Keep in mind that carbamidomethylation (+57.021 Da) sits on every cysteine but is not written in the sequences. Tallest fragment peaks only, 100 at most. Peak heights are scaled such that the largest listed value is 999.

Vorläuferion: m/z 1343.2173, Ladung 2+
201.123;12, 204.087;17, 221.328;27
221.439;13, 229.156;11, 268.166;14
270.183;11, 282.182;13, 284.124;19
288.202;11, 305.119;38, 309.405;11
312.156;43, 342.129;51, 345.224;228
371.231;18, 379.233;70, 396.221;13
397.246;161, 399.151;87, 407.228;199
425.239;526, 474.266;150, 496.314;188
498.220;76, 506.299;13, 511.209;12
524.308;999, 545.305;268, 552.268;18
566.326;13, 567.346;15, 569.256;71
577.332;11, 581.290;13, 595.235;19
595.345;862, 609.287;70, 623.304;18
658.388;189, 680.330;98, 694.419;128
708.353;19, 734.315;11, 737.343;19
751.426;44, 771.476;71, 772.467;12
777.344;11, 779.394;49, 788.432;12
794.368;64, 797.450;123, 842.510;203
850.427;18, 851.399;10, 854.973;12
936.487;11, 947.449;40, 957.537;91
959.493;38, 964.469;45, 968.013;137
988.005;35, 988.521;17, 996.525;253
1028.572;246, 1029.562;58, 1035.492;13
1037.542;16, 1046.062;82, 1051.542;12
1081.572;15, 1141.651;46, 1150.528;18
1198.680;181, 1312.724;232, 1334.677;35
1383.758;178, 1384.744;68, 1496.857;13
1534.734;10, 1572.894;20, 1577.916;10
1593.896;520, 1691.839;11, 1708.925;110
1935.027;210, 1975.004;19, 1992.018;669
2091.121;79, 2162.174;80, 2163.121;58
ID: [Gln->pyro-Glu]-QISLVAVGPEDPLANGIADALLAEGIR
How sure: 0.90
Other candidates: n/a
Matched intensity: 86%
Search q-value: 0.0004
From protein: Trifunctional purine biosynthetic protein adenosine-3 (PSYICH_LOCUS6474, A0A9P0CQ12)
Location: 66-92
Residues the ladder does not order: Q1-S3, P9-E10, I26-R27
Peaks accounted for:
201.123	int IS
270.183	int VAV
282.182	int PLA
284.124	int GPE
288.202	y2
312.156	b3
342.129	int PED
345.224	y3
371.231	int SLVA
396.221	int PLAN
397.246	a4
399.151	int GPED
407.228	b4-H2O
425.239	b4
474.266	y4
496.314	a5
506.299	b5-H2O
524.308	b5
545.305	y5
552.268	int PEDPL
566.326	int PLANGI
577.332	b6-H2O
595.345	b6
623.304	int PEDPLA
658.388	y6
694.419	b7
751.426	b8
771.476	y7
797.450	y16²⁺
842.510	y8
854.973	y17²⁺
957.537	y9
959.493	y19-NH3²⁺
968.013	y19²⁺
988.005	y20-NH3²⁺
996.525	y20²⁺
1028.572	y10
1037.542	y21-NH3²⁺
1046.062	y21²⁺
1081.572	y22²⁺
1141.651	y11
1198.680	y12
1312.724	y13
1383.758	y14
1496.857	y15
1593.896	y16
1708.925	y17
1935.027	y19
1975.004	y20-NH3
1992.018	y20
2091.121	y21

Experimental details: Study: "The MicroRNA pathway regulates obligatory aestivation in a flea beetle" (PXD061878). The sample derives from Psylliodes chrysocephalus. Sample details: material: whole body, adult females (pool of 4). Peptides were produced with trypsin as the protease. The peptide ions were fragmented by HCD; the mass spectrometer was Q Exactive.